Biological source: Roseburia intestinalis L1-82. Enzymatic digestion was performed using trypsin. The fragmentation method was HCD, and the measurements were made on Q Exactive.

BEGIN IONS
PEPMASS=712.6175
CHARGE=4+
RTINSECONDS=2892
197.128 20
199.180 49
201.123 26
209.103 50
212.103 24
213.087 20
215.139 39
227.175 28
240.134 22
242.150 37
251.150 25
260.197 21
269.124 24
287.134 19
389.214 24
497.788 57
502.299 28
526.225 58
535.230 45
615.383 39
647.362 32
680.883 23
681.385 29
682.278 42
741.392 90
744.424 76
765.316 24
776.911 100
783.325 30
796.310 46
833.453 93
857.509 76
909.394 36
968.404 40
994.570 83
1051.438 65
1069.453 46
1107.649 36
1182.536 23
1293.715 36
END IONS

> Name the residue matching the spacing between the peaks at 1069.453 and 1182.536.
A difference of 113.083 is observed; it matches leucine or isoleucine (L/I), residue mass 113.084.

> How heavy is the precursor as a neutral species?
Neutral mass = 4 × (m/z − 1.00728) = 2846.441 Da.

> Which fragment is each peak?
y3: 389.214
y4: 502.299
y5: 615.383
y6: 744.424
y7: 857.509
y8: 994.570
y8(2+): 497.788
y9: 1107.649
y11: 1293.715
y11(2+): 647.362
y13(2+): 741.392
y14(2+): 776.911
y15(2+): 833.453
b2: 209.103
b6: 682.278
b7: 783.325
b9: 968.404
b10: 1069.453
b10(2+): 535.230
b11: 1182.536
b7-H2O: 765.316
b10-H2O: 1051.438
b10-H2O(2+): 526.225
int(TI-H2O): 197.128
int(II-CO): 199.180
int(TI): 215.139
int(II): 227.175
int(IAG): 242.150
int(LH): 251.150
int(TGQ-H2O): 269.124
int(TGQ): 287.134

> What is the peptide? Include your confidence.
- AHTDQETGQTIIAGMGELHLEIIVDR [0.99]